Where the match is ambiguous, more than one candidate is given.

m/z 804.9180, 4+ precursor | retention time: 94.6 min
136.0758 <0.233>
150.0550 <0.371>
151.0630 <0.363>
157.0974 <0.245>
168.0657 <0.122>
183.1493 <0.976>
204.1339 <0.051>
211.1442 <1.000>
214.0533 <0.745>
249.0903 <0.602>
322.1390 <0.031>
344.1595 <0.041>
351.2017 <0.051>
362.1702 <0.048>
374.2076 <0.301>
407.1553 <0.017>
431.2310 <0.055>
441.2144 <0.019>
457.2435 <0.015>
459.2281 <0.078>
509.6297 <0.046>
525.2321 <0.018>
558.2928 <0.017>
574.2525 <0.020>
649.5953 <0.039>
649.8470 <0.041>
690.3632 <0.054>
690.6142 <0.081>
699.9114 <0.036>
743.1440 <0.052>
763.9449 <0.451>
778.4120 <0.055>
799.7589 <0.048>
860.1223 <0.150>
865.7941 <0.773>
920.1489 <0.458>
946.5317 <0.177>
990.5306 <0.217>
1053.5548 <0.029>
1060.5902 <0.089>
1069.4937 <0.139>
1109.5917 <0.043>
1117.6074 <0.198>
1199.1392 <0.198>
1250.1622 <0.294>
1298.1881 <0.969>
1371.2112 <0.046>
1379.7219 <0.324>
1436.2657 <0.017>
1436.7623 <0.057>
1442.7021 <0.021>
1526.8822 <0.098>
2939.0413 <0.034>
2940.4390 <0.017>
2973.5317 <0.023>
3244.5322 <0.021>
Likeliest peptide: TM[Oxidation]PIYPTYNEVHLDERPFLRPNIISGK
Confidence in the match: 90%
Mods: oxidation on M2
Monoisotopic mass: 3215.6438 Da
Error: -0.3 ppm
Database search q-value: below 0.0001
Protein match: NFX1-type zinc finger-containing protein 1 (ZNFX1, Q9P2E3)
Protein's organism: Homo sapiens
Neutral mass: 3215.643 Da
Residues whose order the peaks leave open: T1-M2, P6-T7, E10-V11, H12-D14, E15-S25, G26-K27
Fragment annotation:
mz,ion
204.1339,y2
1526.8822,y13
763.9449,y13^2
509.6297,y13^3
946.5317,y16^2
1060.5902,y18^2
1117.6074,y19^2
1199.1392,y20^2
799.7589,y20^3
1298.1881,y22^2
865.7941,y22^3
1379.7219,y23^2
920.1489,y23^3
1436.2657,y24^2
249.0903,b2
459.2281,b4
1371.2112,y23-NH3^2
441.2144,b4-H2O
558.2928,b5-CH4SO
431.2310,a4
183.1493,internal-PI-CO
211.1442,internal-PI
344.1595,internal-YPT-H2O
362.1702,internal-YPT
374.2076,internal-PIY
407.1553,internal-YNE
525.2321,internal-YPTY
136.0758,immonium Y
1436.7623,y24^2 iso1

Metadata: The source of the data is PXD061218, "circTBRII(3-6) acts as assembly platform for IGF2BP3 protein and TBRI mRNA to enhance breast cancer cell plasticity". Sample origin: Homo sapiens. Recorded for this sample: strain: MDA-MB-231; material: cell lysate; extract: RNA pull-down with biotinylated antisense probe, on-bead tryptic digest. The protease here was trypsin. The fragmentation method was HCD, and the measurements were made on Orbitrap Exploris 480.